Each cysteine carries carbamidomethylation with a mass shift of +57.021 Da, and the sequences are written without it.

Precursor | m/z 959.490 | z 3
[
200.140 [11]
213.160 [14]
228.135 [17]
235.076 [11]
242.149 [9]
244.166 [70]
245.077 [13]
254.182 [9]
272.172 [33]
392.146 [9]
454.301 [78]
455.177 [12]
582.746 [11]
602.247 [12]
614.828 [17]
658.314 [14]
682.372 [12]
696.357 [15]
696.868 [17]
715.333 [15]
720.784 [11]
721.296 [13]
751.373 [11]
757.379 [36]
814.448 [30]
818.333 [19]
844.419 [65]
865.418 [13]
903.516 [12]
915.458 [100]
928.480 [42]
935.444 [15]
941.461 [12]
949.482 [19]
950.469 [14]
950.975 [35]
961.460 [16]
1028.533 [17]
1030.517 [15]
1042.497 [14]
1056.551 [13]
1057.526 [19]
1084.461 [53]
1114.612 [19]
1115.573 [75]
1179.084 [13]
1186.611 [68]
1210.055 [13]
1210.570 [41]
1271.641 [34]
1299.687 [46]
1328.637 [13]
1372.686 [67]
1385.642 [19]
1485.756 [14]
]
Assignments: y2 at 244.166; y4 at 454.301; y7 at 814.448; y8 at 928.480; y11 at 1271.641; y12 at 1372.686; y13 at 1485.756; b11 at 1114.612; b12++ at 614.828; b13++ at 696.357
Likeliest peptide: GKVEKDSTGLVNYLTDDLNTCVPLPK (90%)
Share of listed intensity explained: 27% | Cleavages seen: 9 of 25 | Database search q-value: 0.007 | Organism: Homo sapiens | Order taken from the database: G1-V11, D16-L18, T20-V22, P23-L24, P25-K26

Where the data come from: Species listed for the study: Homo sapiens and Mus musculus. PSD fractionation (sucrose/Triton/deoxycholate) or antibody immunoprecipitation from cortex lysate; SDS-PAGE, gel slices trypsin-digested, peptides extracted, stage-tip desalting; nanoLC (EASY-nLC1200) on Q Exactive Plus Orbitrap. Experimental condition: strain: hiPSC-derived induced neurons; material: induced neurons; time: 3 weeks; extract: postsynaptic density fraction. Peptides were produced with trypsin as the protease. Fragmentation | HCD.